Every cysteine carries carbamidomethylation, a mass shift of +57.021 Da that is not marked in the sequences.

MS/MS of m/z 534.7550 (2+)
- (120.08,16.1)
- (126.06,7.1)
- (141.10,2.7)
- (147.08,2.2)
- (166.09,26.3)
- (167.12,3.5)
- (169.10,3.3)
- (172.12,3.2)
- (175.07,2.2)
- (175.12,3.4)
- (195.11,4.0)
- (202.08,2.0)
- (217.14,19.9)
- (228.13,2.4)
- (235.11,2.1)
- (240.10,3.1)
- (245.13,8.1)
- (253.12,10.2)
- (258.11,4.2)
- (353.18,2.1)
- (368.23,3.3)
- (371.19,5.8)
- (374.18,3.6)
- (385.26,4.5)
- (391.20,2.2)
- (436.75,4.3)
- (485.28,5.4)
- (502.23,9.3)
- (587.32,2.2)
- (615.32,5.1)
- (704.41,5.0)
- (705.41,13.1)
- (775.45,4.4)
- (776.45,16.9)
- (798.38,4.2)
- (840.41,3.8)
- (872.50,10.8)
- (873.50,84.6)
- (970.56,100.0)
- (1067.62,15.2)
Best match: MIEQLNSSF (99%)
Modified residues: none
Theoretical neutral mass: 1067.4957 Da
Mass error: -0.3 ppm
Intensity explained: 27%
Cleavages seen: 6 of 8
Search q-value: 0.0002
Species: Trichoplusia ni
Neutral mass: 1067.495 Da
Fragment annotation: 120.08 -> immonium F, 166.09 -> y1+, 217.14 -> a2+, 235.11 -> y2-H2O+, 245.13 -> b2+, 253.12 -> y2+, 353.18 -> int. IEQ-H2O, 371.19 -> int. IEQ, 374.18 -> b3+, 502.23 -> b4+, 587.32 -> a5+, 615.32 -> b5+, 798.38 -> b7-H2O+

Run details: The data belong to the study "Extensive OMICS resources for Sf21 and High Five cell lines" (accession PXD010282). The study's record names Spodoptera frugiperda and Trichoplusia ni. Cell pellets lysed by sonication in RapiGest, reduced/alkylated, TCA precipitated, LysC/trypsin digested, HLB desalted, offline high-pH RP fractionation into 10 pooled fractions; nanoLC-MS/MS DDA HCD on Orbitrap Fusion Lumos. Experimental condition: strain: High Five; material: cells; extract: tryptic peptides, high pH reversed-phase prefractionated; method: MaxQuant Andromeda peak list, HCD FTMS. The digest was prepared with trypsin. Processing: isotope clusters collapsed and converted to charge 1; other peaks left as measured.